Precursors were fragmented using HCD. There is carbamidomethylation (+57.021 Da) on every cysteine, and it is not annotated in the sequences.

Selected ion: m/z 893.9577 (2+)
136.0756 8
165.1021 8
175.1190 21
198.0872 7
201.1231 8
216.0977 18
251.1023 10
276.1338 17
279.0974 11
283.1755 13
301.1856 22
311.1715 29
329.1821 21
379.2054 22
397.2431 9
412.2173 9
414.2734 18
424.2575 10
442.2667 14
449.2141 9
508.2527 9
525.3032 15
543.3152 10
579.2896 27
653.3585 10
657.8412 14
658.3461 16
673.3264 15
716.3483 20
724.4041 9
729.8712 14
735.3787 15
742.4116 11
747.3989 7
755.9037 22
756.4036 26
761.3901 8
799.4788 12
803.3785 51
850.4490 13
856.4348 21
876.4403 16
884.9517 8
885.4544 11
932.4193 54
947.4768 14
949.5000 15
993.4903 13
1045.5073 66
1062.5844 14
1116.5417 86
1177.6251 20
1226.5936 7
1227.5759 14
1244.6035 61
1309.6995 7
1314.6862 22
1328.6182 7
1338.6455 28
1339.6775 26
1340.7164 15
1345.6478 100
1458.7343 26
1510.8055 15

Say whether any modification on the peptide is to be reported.
No, none to report.

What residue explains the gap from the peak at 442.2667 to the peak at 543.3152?
That is a gap of 101.0485, so it matches threonine (T) (residue mass 101.0477).

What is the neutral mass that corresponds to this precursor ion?
1785.901 Da = 2 × (m/z − 1.00728).

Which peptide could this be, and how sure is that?
AGSLLTQALESHAEGFR
Confidence: 99%

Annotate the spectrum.
1345.65 -> y12, 1116.54 -> y10, 1045.51 -> y9, 1244.60 -> y11, 932.42 -> y8, 803.38 -> y7, 311.17 -> b4-H2O, 579.29 -> y5, 1458.73 -> y13, 301.19 -> a4, 379.21 -> y3, 329.18 -> b4, 175.12 -> y1, 716.35 -> y6, 216.10 -> b3, 414.27 -> a5, 673.33 -> y12(2+), 525.30 -> b6-H2O, 1227.58 -> y11-NH3, 442.27 -> b5, 729.87 -> y13(2+), 742.41 -> b8, 885.45 -> parent-NH3(2+), 653.36 -> b7-H2O, 543.32 -> b6, 424.26 -> b5-H2O, 724.40 -> b8-H2O, 508.25 -> y4, 884.95 -> parent-H2O(2+), 201.12 -> SL internal, 198.09 -> b3-H2O, 1226.59 -> y11-H2O, 1328.62 -> y12-NH3

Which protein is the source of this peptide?
Mannosyl-oligosaccharide glucosidase (MOGS, Q13724), residues 353 to 369.

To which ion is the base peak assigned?
For m/z 1345.6478, the assignment is y12: the last 12 residues (TQALESHAEGFR), charge 1+.

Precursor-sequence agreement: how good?
Taking 893.9578 as the calculated m/z, the error equals -0.1 ppm.